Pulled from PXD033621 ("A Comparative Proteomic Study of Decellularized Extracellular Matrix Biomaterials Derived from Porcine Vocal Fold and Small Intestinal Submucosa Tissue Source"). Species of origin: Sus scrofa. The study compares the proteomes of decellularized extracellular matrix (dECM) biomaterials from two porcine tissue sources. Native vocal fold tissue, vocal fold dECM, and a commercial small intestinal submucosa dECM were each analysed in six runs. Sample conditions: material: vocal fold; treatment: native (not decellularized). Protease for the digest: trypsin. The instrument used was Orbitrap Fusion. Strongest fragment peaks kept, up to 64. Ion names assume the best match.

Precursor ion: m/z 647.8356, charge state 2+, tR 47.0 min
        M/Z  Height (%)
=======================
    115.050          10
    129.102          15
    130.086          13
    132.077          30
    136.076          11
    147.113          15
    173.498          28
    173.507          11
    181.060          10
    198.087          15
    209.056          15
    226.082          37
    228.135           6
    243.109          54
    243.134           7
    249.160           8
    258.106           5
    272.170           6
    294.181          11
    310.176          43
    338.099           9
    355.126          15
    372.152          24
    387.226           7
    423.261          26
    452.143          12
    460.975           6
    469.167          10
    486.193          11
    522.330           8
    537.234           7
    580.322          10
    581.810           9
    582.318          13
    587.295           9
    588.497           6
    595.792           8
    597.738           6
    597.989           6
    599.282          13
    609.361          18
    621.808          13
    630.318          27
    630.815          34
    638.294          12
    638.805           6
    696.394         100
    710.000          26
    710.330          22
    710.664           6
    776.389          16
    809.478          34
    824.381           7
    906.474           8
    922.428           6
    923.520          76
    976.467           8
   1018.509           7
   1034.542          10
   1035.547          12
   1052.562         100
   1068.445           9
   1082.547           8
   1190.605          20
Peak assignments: y1-H2O (129.102) | y1-NH3 (130.086) | immonium Y (136.076) | y1 (147.113) | b2-NH3 (226.082) | int. NI (228.135) | b2 (243.109) | int. QE (258.106) | y2 (310.176) | b3-NH3 (355.126) | b3 (372.152) | int. ISSV (387.226) | y3 (423.261) | b4-NH3 (469.167) | b4 (486.193) | y4 (522.330) | y10-H2O 2+ (581.810) | b5 (599.282) | y5 (609.361) | y6 (696.394) | y7 (809.478) | y8 (923.520) | y9 (1052.562)
Interpretation: NQENISSVLYK
Chance of being right: 35%
Alternatives: NQENLSSVLYK, 30%; NQENISSVIYK, 30%
Neutral mass: 1293.657 Da